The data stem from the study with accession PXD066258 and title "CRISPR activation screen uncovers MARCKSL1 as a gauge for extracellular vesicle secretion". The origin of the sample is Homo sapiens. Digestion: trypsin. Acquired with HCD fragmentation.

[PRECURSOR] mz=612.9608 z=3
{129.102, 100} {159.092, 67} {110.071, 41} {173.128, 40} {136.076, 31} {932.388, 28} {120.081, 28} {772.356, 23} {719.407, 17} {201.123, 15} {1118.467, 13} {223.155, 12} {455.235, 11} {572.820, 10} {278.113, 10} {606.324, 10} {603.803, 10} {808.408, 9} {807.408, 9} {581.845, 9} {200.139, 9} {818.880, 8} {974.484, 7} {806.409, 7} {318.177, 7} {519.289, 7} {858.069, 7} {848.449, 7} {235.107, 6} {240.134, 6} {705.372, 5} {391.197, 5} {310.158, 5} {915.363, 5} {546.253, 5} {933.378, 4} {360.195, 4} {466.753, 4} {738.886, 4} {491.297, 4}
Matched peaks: imm. H at 110.071; y1-H2O at 129.102; imm. Y at 136.076; imm. W at 159.092; a2 at 173.128; b2 at 201.123; int(YN) at 278.113; y3 at 318.177; int(YNI) at 391.197; y4 at 455.235; int(IKYN) at 519.289; y13^3 at 546.253; b5 at 606.324; b6 at 719.407; y7 at 772.356; y13^2 at 818.880; y8-NH3 at 915.363; y8 at 932.388; y9 at 1118.467
Proposed peptides:
1. SIKYNIWC[Carbamidomethyl]STEHGNK (prob. 0.99)
Theoretical neutral mass: 1835.8625 Da
Error: -1.0 ppm
Cleavages seen: 7 of 14
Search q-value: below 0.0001
Species: Homo sapiens
Order not fixed by the main ion series: S1-I2, K3-N5, S9-E11, G13-K15